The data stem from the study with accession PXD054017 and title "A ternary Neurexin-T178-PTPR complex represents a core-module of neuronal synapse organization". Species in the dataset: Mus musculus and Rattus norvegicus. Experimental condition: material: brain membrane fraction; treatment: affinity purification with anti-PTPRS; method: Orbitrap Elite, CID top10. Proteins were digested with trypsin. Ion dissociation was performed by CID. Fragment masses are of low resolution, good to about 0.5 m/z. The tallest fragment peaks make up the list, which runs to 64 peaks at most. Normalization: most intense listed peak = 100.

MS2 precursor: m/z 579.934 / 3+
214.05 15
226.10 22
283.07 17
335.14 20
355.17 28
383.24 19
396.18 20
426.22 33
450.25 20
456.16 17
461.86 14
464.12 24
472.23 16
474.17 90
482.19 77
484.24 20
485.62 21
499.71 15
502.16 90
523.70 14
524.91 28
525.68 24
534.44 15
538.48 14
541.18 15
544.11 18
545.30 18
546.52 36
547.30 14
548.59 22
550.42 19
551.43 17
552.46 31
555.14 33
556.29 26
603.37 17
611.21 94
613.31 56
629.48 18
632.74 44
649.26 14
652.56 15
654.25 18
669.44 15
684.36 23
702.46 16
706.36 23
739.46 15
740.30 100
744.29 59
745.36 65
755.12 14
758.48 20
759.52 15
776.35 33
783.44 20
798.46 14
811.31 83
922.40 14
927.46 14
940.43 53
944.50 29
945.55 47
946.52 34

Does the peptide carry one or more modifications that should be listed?
Yes. Present: carbamidomethylation on C13.

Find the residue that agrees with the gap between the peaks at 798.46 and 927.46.
Measured gap 129.00 versus residue mass 129.04: a match to glutamate (E).

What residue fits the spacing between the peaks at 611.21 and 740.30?
A difference of 129.09 is observed; it matches glutamate (E), residue mass 129.04.

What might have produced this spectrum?
VKDMVPQEAEEFC[Carbamidomethyl]R (99%)

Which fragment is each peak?
y2 335.14; y3 482.19; y4 611.21; y5 740.30; y6 811.31; y7 940.43; y10²⁺ 632.74; b4 474.17; b7 798.46; b8 927.46; b9²⁺ 499.71; b12²⁺ 702.46; b4-H2O 456.16; b8²⁺ or y3-H2O 464.12

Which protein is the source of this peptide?
Teneurin-4 (Tenm4, Q3UHK6, Mus musculus), residues 60 to 73.